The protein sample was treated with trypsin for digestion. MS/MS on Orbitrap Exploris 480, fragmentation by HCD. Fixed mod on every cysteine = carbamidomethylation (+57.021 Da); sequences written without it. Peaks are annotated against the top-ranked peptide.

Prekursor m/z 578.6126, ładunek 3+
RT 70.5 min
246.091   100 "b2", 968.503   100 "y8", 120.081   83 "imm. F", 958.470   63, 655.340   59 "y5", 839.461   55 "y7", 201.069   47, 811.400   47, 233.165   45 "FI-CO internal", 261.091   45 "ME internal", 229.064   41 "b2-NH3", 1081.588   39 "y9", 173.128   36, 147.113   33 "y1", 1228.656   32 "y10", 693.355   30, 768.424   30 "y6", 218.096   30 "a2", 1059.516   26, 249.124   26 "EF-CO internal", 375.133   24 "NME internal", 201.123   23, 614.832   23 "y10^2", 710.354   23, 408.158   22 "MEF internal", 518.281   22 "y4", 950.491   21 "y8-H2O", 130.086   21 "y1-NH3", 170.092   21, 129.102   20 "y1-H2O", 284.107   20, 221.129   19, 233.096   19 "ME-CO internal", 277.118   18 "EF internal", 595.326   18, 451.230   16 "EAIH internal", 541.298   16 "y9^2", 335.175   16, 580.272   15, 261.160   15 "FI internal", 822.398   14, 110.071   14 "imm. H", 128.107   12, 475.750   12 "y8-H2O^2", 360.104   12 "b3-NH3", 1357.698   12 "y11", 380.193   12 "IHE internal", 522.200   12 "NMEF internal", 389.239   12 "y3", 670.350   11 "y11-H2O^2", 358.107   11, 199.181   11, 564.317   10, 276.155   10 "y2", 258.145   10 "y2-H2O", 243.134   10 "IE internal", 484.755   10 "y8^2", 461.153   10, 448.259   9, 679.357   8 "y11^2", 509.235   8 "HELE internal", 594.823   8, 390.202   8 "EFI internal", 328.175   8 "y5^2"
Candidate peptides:
1) MNMEFIEAIHELEK (50%)
2) MNMEFIEALHELEK (50%)
The I/L forms fit the peaks equally well.